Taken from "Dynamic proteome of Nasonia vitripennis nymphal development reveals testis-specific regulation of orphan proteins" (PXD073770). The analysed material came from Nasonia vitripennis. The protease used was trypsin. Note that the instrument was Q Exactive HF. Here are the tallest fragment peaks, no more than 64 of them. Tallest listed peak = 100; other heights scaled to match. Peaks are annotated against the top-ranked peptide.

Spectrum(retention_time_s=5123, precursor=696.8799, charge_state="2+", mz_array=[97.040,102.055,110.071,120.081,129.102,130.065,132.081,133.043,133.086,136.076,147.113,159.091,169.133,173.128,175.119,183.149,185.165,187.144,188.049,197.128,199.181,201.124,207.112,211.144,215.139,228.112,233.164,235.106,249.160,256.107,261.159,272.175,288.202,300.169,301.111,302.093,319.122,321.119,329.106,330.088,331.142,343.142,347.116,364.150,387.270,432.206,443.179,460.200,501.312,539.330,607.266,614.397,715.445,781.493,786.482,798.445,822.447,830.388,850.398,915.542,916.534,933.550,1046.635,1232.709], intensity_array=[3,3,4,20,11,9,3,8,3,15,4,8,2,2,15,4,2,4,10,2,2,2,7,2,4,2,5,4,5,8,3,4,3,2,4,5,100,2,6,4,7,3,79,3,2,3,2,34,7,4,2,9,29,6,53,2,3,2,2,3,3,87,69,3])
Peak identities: 175.119 (y1 +R); 288.202 (y2 +I); 387.270 (y3 +V); 501.312 (y4 +N); 614.397 (y5 +L); 715.445 (y6 +T); 786.482 (y7 +A); 933.550 (y8 +F); 1046.635 (y9 +L); 1232.709 (y10 +W); 347.116 (b2 +C[Carbamidomethyl]W); 460.200 (b3 +L); 607.266 (b4 +F); 915.542 (y8-H2O); 329.106 (b2-H2O); 133.043 (a1); 319.122 (a2); 432.206 (a3); 187.144 (internal TL-CO); 197.128 (internal TL-H2O); 215.139 (internal TL); 233.164 (internal LF-CO); 261.159 (internal LF); 272.175 (internal WL-CO); 300.169 (internal WL); 120.081 (immonium F); 159.091 (immonium W)
Ranking:
  C[Carbamidomethyl]WLFATLNVIR (99%)
Mods: carbamidomethylation on C1; Molecular formula: C65H101N17O15S; Error: +4.9 ppm; Cleavages seen: 10 of 10; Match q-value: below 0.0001; Taxon: Nasonia vitripennis; Measured neutral mass: 1391.745 Da; Residues whose order the peaks leave open: none